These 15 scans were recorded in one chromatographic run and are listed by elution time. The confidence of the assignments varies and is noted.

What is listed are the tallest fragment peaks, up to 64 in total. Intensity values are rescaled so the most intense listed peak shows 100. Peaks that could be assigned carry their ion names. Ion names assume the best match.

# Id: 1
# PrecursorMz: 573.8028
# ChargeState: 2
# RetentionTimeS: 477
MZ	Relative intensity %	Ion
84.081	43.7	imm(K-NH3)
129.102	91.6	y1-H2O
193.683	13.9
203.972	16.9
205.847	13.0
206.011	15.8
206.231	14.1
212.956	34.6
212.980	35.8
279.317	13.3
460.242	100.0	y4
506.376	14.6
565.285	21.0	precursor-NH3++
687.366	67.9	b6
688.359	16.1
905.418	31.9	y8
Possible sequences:
* KISKDDPSEK | uncertain
Observed mass: 1145.591 Da

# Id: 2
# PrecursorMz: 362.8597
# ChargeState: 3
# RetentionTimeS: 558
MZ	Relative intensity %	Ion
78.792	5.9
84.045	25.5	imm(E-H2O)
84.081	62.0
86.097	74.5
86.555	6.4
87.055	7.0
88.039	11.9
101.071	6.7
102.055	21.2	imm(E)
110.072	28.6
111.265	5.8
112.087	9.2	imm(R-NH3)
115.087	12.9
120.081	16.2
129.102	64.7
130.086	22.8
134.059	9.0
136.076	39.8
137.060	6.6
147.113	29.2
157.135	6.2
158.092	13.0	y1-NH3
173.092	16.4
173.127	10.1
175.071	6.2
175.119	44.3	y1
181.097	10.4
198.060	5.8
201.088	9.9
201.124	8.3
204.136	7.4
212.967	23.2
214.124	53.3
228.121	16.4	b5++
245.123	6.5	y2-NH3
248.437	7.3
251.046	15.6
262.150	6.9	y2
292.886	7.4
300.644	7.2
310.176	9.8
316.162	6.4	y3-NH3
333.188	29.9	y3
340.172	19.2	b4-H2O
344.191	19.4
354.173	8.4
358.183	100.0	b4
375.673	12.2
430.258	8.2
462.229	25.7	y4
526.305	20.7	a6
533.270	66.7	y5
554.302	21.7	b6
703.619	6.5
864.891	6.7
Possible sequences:
* RGGSPVAEASR | secure
Mods: none | Calculated monoisotopic mass: 1085.5578 Da | Taxon: Bos taurus | Observed mass: 1085.557 Da

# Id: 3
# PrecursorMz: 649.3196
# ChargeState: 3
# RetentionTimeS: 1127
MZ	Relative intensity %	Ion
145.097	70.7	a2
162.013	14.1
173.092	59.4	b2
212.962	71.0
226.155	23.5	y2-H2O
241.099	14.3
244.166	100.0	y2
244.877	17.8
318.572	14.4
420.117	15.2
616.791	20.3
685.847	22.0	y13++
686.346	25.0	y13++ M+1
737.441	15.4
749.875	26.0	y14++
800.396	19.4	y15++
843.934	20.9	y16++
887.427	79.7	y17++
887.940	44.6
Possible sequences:
* TASSTQESGRPEAGETIPK | probable
Mods: none | Calculated monoisotopic mass: 1944.9389 Da | Taxon: Bos taurus | Observed mass: 1944.937 Da

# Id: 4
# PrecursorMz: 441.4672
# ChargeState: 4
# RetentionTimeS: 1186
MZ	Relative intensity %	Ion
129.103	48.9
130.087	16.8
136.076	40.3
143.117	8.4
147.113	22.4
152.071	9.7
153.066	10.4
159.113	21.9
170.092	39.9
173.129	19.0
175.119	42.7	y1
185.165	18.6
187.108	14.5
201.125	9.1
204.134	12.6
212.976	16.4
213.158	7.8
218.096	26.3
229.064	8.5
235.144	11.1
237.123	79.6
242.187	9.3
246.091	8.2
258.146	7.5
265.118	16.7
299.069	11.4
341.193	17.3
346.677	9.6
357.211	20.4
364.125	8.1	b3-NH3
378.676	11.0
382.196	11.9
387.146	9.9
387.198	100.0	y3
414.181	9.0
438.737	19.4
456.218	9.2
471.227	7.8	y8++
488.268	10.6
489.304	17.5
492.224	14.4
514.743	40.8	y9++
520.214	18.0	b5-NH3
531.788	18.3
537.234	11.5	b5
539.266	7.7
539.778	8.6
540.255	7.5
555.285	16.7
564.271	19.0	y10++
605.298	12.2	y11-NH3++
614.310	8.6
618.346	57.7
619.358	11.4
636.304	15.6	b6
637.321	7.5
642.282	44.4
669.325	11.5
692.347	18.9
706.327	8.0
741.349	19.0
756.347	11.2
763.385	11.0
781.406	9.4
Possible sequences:
* QDHGVVVSGPREDPDR | probable
Mods: none | Calculated monoisotopic mass: 1761.8394 Da | Taxon: Bos taurus | Observed mass: 1761.840 Da

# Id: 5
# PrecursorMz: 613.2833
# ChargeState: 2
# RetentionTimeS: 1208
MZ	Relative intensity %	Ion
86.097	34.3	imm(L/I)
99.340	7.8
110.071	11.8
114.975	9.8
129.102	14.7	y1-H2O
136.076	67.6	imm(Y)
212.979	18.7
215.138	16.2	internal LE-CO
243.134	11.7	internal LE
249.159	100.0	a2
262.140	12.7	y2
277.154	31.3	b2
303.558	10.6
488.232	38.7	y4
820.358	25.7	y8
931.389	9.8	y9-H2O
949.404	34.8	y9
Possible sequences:
* YLEGSSTPEDK | probable
Mods: none | Calculated monoisotopic mass: 1224.5510 Da | Taxon: Bos taurus | Observed mass: 1224.552 Da

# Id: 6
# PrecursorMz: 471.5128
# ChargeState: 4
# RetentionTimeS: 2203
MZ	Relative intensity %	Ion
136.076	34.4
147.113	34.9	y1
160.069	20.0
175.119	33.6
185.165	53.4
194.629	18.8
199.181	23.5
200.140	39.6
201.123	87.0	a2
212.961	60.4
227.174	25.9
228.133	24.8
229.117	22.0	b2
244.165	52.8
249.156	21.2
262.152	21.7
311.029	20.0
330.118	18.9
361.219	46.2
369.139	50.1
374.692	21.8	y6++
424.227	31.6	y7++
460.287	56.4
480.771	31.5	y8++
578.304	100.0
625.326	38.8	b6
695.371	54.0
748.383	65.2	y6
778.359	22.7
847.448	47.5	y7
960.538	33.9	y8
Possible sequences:
* DLKPNGANILVTEENKK | probable
Mods: none | Calculated monoisotopic mass: 1882.0160 Da | Taxon: Bos taurus | Observed mass: 1882.022 Da

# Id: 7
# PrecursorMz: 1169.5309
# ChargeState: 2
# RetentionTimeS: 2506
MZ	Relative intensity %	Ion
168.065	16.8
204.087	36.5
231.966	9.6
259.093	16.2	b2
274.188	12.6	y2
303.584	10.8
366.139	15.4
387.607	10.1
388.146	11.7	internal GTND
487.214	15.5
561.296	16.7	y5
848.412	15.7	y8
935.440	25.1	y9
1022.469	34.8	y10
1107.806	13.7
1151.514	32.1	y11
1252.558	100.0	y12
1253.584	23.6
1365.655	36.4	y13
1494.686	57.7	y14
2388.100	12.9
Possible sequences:
* EEVGTNDVEITESSGTEGTEVR | probable
Mods: none | Calculated monoisotopic mass: 2337.0456 Da | Taxon: Bos taurus | Observed mass: 2337.047 Da

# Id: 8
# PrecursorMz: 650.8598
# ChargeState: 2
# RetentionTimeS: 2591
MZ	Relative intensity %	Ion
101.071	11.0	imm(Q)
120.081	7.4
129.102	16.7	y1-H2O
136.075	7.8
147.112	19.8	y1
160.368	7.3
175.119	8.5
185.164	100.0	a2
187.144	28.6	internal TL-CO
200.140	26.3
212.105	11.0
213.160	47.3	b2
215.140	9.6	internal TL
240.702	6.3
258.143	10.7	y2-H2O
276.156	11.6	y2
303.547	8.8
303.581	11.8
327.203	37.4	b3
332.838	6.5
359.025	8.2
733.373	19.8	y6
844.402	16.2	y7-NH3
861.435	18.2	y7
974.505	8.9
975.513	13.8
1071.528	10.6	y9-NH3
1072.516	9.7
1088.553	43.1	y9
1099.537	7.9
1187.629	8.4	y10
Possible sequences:
* IVNLQNTLEEK | secure
Mods: none | Calculated monoisotopic mass: 1299.7034 Da | Taxon: Bos taurus | Observed mass: 1299.705 Da

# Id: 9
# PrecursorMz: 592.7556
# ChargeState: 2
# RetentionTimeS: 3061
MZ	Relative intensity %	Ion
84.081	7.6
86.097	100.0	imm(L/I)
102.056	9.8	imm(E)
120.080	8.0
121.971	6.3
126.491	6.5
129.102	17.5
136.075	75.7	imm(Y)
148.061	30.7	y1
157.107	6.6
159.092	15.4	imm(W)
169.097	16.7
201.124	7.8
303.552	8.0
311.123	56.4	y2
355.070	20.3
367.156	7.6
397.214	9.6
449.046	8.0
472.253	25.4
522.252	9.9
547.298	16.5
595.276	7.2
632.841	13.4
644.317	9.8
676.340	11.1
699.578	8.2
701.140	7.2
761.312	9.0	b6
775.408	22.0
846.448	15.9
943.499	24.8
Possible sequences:
* SC(pam)AQNWIYE | probable
Mods: propionamide on C2 | Calculated monoisotopic mass: 1183.4968 Da | Observed mass: 1183.497 Da

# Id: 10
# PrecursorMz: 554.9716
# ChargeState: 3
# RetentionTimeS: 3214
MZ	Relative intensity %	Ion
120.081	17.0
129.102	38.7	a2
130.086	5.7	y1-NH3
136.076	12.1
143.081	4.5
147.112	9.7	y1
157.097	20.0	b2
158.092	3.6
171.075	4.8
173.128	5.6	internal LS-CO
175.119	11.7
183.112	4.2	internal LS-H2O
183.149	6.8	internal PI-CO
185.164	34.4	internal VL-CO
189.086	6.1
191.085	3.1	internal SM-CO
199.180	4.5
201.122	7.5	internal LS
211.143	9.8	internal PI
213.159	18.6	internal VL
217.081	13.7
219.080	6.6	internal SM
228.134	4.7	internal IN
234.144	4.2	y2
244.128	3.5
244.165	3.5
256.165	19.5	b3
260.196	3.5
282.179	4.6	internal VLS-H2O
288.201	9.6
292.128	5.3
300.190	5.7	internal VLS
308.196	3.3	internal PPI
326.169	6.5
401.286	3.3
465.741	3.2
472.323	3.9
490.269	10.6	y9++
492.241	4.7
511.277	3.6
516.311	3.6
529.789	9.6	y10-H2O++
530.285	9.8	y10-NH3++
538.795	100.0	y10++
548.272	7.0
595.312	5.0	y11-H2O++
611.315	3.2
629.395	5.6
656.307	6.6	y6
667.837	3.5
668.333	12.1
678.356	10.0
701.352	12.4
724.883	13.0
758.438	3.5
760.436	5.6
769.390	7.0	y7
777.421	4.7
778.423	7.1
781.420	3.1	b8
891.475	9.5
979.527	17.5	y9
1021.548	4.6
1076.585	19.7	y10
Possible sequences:
* GVVLSMPPIINGNHSK | secure
Mods: none | Calculated monoisotopic mass: 1661.8923 Da | Taxon: Bos taurus | Observed mass: 1661.893 Da

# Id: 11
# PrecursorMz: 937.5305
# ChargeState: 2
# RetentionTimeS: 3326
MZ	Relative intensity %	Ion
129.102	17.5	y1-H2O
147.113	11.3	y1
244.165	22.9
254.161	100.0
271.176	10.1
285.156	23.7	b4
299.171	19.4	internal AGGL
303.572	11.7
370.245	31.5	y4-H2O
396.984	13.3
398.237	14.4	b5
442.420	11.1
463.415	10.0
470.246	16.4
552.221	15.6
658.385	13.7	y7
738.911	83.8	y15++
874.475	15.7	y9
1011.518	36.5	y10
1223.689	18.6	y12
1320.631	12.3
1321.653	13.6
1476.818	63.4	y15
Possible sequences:
* VAGGLPGVLVHTDAAQALGK | probable
Mods: none | Calculated monoisotopic mass: 1873.0421 Da | Taxon: Bos taurus | Observed mass: 1873.046 Da

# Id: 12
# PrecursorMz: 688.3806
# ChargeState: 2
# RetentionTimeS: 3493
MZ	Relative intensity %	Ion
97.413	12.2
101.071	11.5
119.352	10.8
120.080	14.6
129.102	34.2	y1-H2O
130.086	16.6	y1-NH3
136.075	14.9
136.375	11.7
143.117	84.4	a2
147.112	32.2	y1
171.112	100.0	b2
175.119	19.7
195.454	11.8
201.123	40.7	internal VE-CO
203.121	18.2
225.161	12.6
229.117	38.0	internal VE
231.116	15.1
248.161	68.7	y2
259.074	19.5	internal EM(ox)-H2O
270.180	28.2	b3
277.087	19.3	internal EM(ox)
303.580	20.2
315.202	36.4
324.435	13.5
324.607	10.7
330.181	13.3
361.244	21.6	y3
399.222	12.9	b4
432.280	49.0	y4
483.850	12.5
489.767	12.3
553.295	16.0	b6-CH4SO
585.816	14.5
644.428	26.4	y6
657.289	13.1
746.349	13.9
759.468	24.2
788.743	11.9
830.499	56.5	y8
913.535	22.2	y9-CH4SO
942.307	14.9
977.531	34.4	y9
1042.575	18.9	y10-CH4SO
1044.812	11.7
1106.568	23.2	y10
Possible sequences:
* GIVEM(ox)ADLVAITK | secure
Mods: oxidation on M5 | Calculated monoisotopic mass: 1374.7429 Da | Taxon: Bos taurus | Observed mass: 1374.747 Da

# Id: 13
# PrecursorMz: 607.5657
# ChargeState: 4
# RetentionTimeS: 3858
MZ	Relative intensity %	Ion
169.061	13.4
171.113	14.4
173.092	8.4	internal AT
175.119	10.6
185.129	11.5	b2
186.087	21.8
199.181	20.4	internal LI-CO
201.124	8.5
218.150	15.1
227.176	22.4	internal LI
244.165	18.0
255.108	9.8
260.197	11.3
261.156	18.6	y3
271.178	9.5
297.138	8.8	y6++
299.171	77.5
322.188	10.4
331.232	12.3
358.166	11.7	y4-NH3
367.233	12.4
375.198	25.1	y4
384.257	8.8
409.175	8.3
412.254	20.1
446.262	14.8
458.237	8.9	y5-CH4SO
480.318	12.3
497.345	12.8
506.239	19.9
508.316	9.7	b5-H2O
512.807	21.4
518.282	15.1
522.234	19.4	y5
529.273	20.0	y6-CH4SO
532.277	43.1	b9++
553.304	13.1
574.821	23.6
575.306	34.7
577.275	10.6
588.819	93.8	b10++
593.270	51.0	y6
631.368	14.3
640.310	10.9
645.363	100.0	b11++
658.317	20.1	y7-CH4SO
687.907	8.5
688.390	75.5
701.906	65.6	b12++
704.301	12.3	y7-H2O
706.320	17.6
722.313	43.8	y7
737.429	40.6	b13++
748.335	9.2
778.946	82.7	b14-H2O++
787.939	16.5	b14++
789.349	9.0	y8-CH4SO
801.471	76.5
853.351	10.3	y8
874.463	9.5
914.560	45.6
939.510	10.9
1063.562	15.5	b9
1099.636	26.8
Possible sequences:
* LADLIERDHLLLATMEAM(ox)NGGK | secure
Mods: oxidation on M18 | Calculated monoisotopic mass: 2426.2298 Da | Taxon: Bos taurus | Observed mass: 2426.234 Da
Probably mixed in: LGQLLLEDIAK/2 at m/z 606.86, with 171.113: b2, 218.150: y2, 299.171: b3, 331.232: y3, 412.254: b4, 446.262: y4, 575.306: y5, 688.390: y6, 801.471: y7, 914.560: y8, 1099.636: y10

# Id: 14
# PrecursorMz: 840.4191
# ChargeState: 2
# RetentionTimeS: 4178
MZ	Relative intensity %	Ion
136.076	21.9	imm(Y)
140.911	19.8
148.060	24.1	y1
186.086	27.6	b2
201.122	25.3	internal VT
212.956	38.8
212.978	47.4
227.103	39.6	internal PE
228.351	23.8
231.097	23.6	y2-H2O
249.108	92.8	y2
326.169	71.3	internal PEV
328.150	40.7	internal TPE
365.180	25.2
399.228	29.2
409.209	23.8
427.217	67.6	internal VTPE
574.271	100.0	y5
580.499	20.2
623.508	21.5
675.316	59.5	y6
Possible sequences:
* GQETLTLYVTPEVTE | probable
Mods: none | Calculated monoisotopic mass: 1678.8301 Da | Taxon: Bos taurus | Observed mass: 1678.824 Da

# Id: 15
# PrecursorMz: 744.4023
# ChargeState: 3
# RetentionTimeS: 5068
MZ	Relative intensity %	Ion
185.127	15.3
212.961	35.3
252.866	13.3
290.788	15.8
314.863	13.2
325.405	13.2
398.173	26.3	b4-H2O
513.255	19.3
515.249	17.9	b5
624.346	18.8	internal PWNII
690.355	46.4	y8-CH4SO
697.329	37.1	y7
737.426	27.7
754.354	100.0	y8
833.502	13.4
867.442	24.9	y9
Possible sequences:
* AQDTVPWNIILLLGGGFAM(ox)AK | uncertain
Observed mass: 2230.185 Da

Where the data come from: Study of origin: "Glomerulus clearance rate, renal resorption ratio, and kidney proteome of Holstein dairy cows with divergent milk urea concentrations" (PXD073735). Species: Bos taurus. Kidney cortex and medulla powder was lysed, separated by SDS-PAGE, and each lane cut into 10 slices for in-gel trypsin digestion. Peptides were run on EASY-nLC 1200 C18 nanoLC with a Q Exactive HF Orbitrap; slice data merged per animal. Recorded for this sample: strain: German Holstein; material: kidney cortex and medulla; medium: total mixed ration, 15% crude protein. The proteins had been digested by trypsin. The spectra were recorded on Q Exactive HF.